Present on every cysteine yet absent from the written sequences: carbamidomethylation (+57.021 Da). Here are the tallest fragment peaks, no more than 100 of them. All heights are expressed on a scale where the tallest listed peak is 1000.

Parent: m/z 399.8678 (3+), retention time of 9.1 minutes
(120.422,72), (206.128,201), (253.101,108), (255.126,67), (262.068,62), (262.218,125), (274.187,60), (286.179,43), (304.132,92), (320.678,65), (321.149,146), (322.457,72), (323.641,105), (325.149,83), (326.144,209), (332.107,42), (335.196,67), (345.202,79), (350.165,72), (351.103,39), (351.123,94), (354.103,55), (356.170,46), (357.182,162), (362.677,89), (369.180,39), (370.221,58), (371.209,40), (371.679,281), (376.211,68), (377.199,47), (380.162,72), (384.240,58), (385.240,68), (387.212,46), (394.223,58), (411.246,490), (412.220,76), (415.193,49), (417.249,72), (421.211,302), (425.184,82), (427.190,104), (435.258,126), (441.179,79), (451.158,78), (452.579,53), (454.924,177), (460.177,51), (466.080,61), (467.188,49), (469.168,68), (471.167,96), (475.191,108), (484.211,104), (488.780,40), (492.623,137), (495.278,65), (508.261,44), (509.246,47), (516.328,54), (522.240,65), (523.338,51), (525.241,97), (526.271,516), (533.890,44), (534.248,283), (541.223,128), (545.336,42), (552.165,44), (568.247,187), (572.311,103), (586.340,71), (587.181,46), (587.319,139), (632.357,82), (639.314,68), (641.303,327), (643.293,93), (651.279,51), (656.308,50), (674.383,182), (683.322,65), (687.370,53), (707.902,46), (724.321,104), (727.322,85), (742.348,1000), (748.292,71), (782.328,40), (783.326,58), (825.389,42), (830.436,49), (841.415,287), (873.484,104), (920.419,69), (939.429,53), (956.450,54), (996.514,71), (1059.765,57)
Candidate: LQDVTDDHVR
Reliability: confident
Not ruled out: none
Modifications: none
Formula: C49H80N16O19
Calculated monoisotopic mass: 1196.5786 Da
Mass error: +2.5 ppm
Intensity explained: 43%
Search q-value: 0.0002
Observed mass: 1196.582 Da
Order taken from the database: L1-Q2, V9-R10
Fragment matches: {"y3 2+": 206.128, "y4-NH3 2+": 255.126, "y2": 274.187, "y5 2+": 321.149, "int. TDD": 332.107, "b3": 357.182, "y6-H2O 2+": 362.677, "y6 2+": 371.679, "y3-NH3": 394.223, "y3": 411.246, "y7 2+": 421.211, "int. DDHV": 467.188, "int. TDDH": 469.168, "y4-H2O": 508.261, "y4-NH3": 509.246, "y4": 526.271, "y9-NH3 2+": 534.248, "y5": 641.303, "y6": 742.348, "y7": 841.415, "y8-NH3": 939.429, "y8": 956.450}

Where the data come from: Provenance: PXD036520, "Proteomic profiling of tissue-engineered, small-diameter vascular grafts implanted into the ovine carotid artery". Species sampled: Ovis aries. Digested with trypsin. Note that the instrument was timsTOF Pro.